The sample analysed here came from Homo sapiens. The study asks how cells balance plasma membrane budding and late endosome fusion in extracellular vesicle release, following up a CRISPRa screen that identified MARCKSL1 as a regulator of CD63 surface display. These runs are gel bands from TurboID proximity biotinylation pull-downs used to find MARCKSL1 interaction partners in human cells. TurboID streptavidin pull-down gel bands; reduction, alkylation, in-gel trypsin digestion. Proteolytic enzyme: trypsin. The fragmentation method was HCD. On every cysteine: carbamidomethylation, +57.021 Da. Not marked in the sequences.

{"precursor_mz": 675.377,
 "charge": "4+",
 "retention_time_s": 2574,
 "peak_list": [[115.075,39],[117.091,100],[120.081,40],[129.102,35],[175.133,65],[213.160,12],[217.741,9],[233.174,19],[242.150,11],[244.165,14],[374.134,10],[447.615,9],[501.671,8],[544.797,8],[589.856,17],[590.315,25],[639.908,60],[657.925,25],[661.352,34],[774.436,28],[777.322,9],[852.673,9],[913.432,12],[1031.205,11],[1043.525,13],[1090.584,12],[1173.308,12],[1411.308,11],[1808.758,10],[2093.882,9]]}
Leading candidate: SDQTNILSALLVLLQDSLLATASSPK
Confidence in the match: possible, 60%
Measured neutral mass: 2697.479 Da
Peak identities: y2 at 244.165; y6 at 590.315; y7 at 661.352; y8 at 774.436; y1-H2O at 129.102; b9-NH3 at 913.432